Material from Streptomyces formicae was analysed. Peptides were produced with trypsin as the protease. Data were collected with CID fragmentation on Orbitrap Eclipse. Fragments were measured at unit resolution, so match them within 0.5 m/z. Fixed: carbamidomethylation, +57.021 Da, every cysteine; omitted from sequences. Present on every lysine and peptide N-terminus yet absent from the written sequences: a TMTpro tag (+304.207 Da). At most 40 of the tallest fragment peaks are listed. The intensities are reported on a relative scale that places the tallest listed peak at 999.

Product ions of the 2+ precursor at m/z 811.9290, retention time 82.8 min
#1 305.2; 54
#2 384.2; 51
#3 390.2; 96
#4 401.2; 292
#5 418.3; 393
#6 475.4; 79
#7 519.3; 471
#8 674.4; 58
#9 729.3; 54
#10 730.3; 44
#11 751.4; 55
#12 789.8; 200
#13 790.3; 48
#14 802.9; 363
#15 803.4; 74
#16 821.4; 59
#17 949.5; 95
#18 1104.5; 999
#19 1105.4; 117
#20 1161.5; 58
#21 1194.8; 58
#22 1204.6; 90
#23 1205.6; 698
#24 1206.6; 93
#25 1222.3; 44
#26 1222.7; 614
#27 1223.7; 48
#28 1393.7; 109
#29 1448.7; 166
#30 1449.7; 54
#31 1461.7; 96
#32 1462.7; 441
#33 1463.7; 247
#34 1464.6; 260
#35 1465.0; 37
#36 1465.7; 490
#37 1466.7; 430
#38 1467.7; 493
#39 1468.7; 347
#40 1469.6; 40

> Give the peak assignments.
y9 1104.5; y10 1205.6; b8 1222.7; b2 519.3; b1 418.3; p-H2O^2+ 802.9; y3 401.2; b10 1448.7; y9 M+1 1105.4; a1 390.2; b5 949.5; y10 M+1 1206.6; b8-H2O 1204.6; y7 821.4; y6 674.4; b10 M+1 1449.7; y3-NH3 384.2; b8 M+1 1223.7

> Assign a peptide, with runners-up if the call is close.
LTPWFGSEPER (confidence 99%)

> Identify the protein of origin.
Signal peptidase I (KY5_5782, A0A291QG76), residues 16 to 26 (not unique: other genes encoding it, 1).

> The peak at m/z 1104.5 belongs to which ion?
That's y9 at m/z 1104.5, in other words the last 9 residues (PWFGSEPER), charge 1+.